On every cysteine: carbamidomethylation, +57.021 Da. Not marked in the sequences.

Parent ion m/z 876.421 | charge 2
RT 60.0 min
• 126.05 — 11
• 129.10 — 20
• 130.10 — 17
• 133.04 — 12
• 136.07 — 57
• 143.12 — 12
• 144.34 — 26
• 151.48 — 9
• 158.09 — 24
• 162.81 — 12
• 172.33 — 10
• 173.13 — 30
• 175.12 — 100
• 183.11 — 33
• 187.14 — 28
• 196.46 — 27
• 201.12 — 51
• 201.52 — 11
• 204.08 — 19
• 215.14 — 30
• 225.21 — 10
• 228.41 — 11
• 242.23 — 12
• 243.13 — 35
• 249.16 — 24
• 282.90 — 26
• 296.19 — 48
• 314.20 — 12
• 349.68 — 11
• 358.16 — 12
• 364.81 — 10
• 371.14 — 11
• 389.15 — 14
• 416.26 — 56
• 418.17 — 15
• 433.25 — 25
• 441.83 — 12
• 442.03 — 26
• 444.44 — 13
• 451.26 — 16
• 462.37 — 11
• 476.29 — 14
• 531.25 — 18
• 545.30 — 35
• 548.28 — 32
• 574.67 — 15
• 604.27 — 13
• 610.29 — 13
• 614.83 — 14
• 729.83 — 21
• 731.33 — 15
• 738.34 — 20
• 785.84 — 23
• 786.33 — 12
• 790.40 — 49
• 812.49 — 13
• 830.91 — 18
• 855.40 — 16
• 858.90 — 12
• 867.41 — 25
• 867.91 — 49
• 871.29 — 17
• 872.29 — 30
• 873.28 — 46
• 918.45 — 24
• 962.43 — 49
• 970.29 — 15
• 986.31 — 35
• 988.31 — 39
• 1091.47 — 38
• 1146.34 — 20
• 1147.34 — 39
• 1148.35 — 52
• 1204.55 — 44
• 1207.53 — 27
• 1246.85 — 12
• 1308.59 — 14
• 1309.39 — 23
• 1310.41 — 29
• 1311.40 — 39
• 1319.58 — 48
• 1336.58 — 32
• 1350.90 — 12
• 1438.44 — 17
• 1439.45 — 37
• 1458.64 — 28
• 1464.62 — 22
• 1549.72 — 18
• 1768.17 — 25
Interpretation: IYRDLEQCEEQIR [high]
Mods: only the fixed ones
Elemental formula: C73H118N22O26S
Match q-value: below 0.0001
Protein: Envoplakin-like (LOC115575925, A0A671U1W8)
Residues: 208-220
Taxon: Sparus aurata
Observed mass: 1750.827 Da
Residues the ladder does not order: I1-Y2, C8-E9
Fragment ions:
y1: 175.12
y3: 416.26
y4: 545.30
y7: 962.43
y8: 1091.47
y9: 1204.55
y10: 1319.58
y11^2: 738.34
b3: 433.25
b4: 548.28
b6: 790.40
b7: 918.45
b9: 1207.53
b9^2: 604.27
b10: 1336.58
b11: 1464.62
y1-NH3: 158.09
y11-NH3: 1458.64
y11-NH3^2: 729.83
b4-NH3: 531.25
a2: 249.16
prec-H2O^2: 867.41
prec-NH3^2: 867.91
internal DLE: 358.16
immonium C(cam): 133.04
immonium Y: 136.07

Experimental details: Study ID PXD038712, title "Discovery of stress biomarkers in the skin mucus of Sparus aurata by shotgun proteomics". The origin of the sample is Sparus aurata. Experimental condition: material: skin mucus; treatment: hypoxia. Digest: trypsin. Note that the instrument was Q Exactive.